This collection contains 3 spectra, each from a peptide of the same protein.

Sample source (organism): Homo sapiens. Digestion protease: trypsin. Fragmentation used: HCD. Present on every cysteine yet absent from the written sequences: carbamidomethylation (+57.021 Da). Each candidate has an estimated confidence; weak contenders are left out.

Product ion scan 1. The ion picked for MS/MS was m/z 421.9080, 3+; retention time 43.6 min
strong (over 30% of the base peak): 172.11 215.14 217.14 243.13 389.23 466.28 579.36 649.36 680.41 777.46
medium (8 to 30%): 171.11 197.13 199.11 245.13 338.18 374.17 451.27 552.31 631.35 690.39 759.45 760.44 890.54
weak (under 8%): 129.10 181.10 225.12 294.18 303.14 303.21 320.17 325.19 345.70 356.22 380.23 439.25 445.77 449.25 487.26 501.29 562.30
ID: MLELPTIYRK (confident)
Annotated peaks:
* 129.10 = y1-H2O
* 171.11 = PT-CO internal
* 181.10 = PT-H2O internal
* 197.13 = TI-H2O internal
* 199.11 = PT internal
* 215.14 = TI internal
* 217.14 = a2
* 225.12 = LE-H2O internal
* 243.13 = LE internal
* 245.13 = b2
* 303.21 = y2
* 320.17 = YR internal
* 356.22 = LEL internal
* 374.17 = b3
* 380.23 = y6-H2O(2+)
* 389.23 = y6(2+)
* 445.77 = y7(2+)
* 449.25 = y3-NH3
* 466.28 = y3
* 487.26 = b4
* 501.29 = y8-H2O(2+)
* 579.36 = y4
* 631.35 = PTIYR internal
* 680.41 = y5
* 759.45 = y6-H2O
* 760.44 = y6-NH3
* 777.46 = y6
* 890.54 = y7

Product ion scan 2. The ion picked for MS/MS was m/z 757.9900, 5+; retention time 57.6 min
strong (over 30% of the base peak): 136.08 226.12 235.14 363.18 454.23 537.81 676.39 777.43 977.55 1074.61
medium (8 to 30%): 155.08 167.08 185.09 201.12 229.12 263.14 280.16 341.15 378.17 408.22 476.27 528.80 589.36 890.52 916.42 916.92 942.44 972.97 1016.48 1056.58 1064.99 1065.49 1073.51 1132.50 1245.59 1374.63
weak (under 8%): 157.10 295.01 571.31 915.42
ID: VYDQPFHSSALEKEEALSNPGALDLPSLTSLLSEK (probable)
Annotated peaks:
* 136.08 = imm. Y
* 155.08 = PG internal
* 157.10 = PS-CO internal
* 167.08 = PS-H2O internal
* 185.09 = PS internal
* 201.12 = LS internal
* 226.12 = QP internal
* 229.12 = LD internal
* 235.14 = a2
* 263.14 = b2
* 341.15 = DQP internal
* 363.18 = y3
* 378.17 = b3
* 454.23 = PGALD internal
* 476.27 = y4
* 528.80 = y10-H2O(2+)
* 537.81 = y10(2+)
* 589.36 = y5
* 676.39 = y6
* 777.43 = y7
* 890.52 = y8
* 916.42 = b16(2+)
* 916.92 = b16(2+) 13C
* 972.97 = b17(2+)
* 977.55 = y9
* 1016.48 = b18(2+)
* 1056.58 = y10-H2O
* 1064.99 = b19-NH3(2+)
* 1065.49 = b19-NH3(2+) 13C
* 1073.51 = b19(2+)
* 1074.61 = y10
* 1132.50 = b10
* 1245.59 = b11
* 1374.63 = b12

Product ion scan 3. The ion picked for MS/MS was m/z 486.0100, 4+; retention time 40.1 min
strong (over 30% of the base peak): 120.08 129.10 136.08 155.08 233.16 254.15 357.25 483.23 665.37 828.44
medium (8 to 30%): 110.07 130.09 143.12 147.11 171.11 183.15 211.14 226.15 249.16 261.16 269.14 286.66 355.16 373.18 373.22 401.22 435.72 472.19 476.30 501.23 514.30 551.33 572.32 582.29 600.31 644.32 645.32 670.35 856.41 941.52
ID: ESRQVPGVFLYNGHPIK (probable)
Annotated peaks:
* 110.07 = imm. H
* 120.08 = imm. F
* 129.10 = y1-H2O
* 130.09 = y1-NH3
* 136.08 = imm. Y
* 147.11 = y1
* 155.08 = PG internal
* 183.15 = PI-CO internal
* 211.14 = PI internal
* 233.16 = FL-CO internal
* 254.15 = VPG internal
* 261.16 = FL internal
* 357.25 = y3
* 373.18 = b3
* 401.22 = PGVF internal
* 472.19 = YNGH internal
* 476.30 = y4-H2O
* 483.23 = b4-H2O
* 514.30 = PGVFL internal
* 551.33 = y5
* 572.32 = a5
* 600.31 = b5
* 665.37 = y6
* 828.44 = y7
* 941.52 = y8

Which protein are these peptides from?
CST complex subunit STN1 (STN1, Q9H668).

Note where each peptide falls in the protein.
ESRQVPGVFLYNGHPIK (39-55), MLELPTIYRK (167-176), VYDQPFHSSALEKEEALSNPGALDLPSLTSLLSEK (177-211).

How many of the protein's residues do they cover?
17% of the protein: 62 of 368 residues.